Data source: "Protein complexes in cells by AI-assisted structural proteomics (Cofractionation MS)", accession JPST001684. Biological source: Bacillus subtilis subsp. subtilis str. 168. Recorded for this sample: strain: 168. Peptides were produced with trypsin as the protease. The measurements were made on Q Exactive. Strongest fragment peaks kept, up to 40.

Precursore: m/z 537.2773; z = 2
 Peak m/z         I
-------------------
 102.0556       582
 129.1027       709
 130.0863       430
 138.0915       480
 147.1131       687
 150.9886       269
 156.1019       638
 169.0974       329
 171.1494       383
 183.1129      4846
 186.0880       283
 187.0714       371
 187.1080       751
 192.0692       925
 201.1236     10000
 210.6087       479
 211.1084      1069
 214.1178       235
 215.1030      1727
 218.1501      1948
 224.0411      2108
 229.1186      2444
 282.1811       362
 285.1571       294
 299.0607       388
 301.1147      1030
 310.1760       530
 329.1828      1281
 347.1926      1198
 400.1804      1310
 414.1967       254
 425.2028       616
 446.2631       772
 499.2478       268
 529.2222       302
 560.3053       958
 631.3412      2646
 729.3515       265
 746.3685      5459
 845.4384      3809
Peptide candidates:
- EVVDANVEAK (99%)
Elemental formula: C45H76N12O18 | Calculated mass: 1072.5401 Da | Matched intensity: 77% | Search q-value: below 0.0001 | From protein: Glutamine--fructose-6-phosphate aminotransferase [isomerizing] (glmS, P0CI73) | Residues whose order the peaks leave open: E1-V2
Explained peaks: a_1 at 102.0556, y_1-H2O at 129.1027, y_1-NH3 at 130.0863, y_1 at 147.1131, int(AN) at 186.0880, int(DA) at 187.0714, int(VD-CO) at 187.1080, a_2 at 201.1236, b_2-H2O at 211.1084, int(NV) at 214.1178, int(VD) at 215.1030, y_2 at 218.1501, b_2 at 229.1186, int(ANV) at 285.1571, int(DAN) at 301.1147, b_3-H2O at 310.1760, y_3-H2O at 329.1828, y_3 at 347.1926, int(VDAN) at 400.1804, int(ANVE) at 414.1967, b_4-H2O at 425.2028, y_4 at 446.2631, y_5 at 560.3053, y_6 at 631.3412, y_7 at 746.3685, y_8 at 845.4384